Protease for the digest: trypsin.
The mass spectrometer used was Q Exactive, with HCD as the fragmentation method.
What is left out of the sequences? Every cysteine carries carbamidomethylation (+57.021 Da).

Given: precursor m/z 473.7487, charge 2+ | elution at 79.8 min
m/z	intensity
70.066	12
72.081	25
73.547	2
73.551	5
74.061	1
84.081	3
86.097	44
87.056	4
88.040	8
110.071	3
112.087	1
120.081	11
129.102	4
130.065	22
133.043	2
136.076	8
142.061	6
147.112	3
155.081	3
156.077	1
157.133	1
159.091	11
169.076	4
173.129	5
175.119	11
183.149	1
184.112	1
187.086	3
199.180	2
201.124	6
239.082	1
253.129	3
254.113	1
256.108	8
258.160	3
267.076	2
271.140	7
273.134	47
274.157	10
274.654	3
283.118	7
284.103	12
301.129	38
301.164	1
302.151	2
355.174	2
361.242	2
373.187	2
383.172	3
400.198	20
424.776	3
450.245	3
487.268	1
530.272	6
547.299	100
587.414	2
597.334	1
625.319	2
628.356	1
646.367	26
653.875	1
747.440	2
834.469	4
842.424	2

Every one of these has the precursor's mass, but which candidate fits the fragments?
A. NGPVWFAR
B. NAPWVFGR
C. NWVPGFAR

Answer: C
Count the b and y ions that match: 1 for A, 1 for B and 7 for C.

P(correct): 0.95
Marked peaks:
immonium P 70.066
immonium V 72.081
a1 87.056
immonium R-17 112.087
immonium F 120.081
PG internal 155.081
immonium W 159.091
y1 175.119
a2 273.134
y5^2 274.157
b2-18 283.118
b2-17 284.103
b2 301.129
PGF internal 302.151
PGFA internal 373.187
b3-17 383.172
b3 400.198
y4 450.245
y5-17 530.272
y5 547.299
y6 646.367